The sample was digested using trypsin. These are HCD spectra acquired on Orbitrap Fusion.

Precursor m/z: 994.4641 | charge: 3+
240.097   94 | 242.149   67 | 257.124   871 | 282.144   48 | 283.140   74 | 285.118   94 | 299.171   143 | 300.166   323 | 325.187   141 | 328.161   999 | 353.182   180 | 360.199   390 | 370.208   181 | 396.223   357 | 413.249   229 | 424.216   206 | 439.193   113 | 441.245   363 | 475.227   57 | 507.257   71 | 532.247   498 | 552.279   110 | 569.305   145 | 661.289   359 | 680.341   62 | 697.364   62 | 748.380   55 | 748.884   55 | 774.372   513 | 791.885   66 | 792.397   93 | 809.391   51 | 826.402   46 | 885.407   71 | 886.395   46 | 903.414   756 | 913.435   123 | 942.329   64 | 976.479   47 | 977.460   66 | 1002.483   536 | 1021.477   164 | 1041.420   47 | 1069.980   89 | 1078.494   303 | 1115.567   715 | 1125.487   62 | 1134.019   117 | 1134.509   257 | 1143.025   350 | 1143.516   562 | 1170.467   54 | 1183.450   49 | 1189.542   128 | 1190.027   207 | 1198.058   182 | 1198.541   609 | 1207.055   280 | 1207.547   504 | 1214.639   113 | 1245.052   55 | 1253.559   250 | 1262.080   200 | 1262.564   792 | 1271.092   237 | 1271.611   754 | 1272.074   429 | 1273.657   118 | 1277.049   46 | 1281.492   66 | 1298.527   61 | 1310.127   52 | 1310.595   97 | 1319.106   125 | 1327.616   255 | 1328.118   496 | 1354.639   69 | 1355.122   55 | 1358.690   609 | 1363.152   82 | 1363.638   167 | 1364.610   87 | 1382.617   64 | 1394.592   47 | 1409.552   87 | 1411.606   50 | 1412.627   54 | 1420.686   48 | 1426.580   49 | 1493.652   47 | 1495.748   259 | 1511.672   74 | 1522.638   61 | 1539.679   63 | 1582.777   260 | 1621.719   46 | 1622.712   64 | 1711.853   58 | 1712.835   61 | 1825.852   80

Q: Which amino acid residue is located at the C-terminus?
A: R, arginine.

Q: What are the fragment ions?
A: 360.199: y3; 475.227: y4; 532.247: y5; 661.289: y6; 774.372: y7; 903.414: y8; 1002.483: y9; 1115.567: y10; 1214.639: y11; 1358.690: y13; 1495.748: y14; 748.380: y14²⁺; 1582.777: y15; 791.885: y15²⁺; 1825.852: y17; 913.435: y17²⁺; 1021.477: y19²⁺; 1078.494: y20²⁺; 1143.025: y21²⁺; 1207.055: y22²⁺; 1327.616: y24²⁺; 1363.152: y25²⁺; 257.124: b3; 328.161: b4; 441.245: b5; 569.305: b6; 697.364: b7; 826.402: b8; 885.407: y8-H2O; 886.395: y8-NH3; 1069.980: y20-NH3²⁺; 1134.019: y21-H2O²⁺; 1134.509: y21-NH3²⁺; 1198.541: y22-NH3²⁺; 1262.080: y23-H2O²⁺; 1262.564: y23-NH3²⁺; 1319.106: y24-NH3²⁺; 1354.639: y25-NH3²⁺; 240.097: b3-NH3; 424.216: b5-NH3; 552.279: b6-NH3; 680.341: b7-NH3; 300.166: a4; 413.249: a5; 242.149: int(LQ); 299.171: int(NAL); 370.208: int(LQQ); 748.884: y14²⁺ iso1; 1207.547: y22²⁺ iso1; 1328.118: y24²⁺ iso1

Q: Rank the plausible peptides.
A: AANALQQENSENESHSGVLVELEGDNAR (prob. 0.99)

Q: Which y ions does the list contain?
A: y3, y4, y5, y6, y7, y8, y9, y10, y11, y13, y14, y15, y17, y19, y20, y21, y22, y24 and y25.

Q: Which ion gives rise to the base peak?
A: Peak m/z 328.161 -> b4: the first 4 residues (AANA), charge 1+.

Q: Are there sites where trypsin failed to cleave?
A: No site was missed.